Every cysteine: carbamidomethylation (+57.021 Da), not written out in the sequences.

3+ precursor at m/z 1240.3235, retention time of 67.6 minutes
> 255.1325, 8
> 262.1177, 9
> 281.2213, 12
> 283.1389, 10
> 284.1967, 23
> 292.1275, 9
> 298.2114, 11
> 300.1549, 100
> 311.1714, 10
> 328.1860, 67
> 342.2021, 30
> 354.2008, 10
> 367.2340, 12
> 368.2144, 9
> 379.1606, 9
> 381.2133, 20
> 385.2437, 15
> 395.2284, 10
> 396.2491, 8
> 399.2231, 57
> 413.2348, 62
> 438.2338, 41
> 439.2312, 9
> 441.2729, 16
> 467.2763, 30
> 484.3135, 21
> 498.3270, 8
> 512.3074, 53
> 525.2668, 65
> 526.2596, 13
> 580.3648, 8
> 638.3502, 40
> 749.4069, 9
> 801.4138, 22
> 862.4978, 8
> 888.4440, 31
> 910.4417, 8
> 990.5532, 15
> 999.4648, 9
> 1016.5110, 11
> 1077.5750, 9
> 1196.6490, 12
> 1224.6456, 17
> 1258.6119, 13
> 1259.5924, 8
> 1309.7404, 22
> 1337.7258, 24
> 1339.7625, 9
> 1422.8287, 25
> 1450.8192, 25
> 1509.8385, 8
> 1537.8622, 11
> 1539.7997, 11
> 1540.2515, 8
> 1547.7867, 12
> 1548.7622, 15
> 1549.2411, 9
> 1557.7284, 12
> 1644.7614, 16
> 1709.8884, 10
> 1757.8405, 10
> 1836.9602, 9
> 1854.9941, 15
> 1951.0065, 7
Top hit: VLDLAIPVNRPGQLQSFLLSGNQNQQSYLSGFSK, probability 90%
Modified residues: none | Molecular formula: C166H264N46O51 | Precursor error: +0.2 ppm | Intensity explained: 51% | Cleavages seen: 15 of 33 | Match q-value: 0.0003
What each peak is:
m/z 283.1389: internal PGQ
m/z 292.1275: internal SGF
m/z 298.2114: internal LAI
m/z 300.1549: internal DLA
m/z 311.1714: internal PVN
m/z 328.1860: b3
m/z 342.2021: internal LDL
m/z 379.1606: internal QSY
m/z 381.2133: y3
m/z 438.2338: y4
m/z 441.2729: b4
m/z 484.3135: a5
m/z 512.3074: b5
m/z 525.2668: y5
m/z 638.3502: y6
m/z 801.4138: y7
m/z 888.4440: y8
m/z 1016.5110: y9
m/z 1258.6119: y11
m/z 1547.7867: y28^2
m/z 1557.7284: y14
m/z 1644.7614: y15
m/z 1757.8405: y16

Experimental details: Proteolytic enzyme: trypsin. Fragmentation by HCD.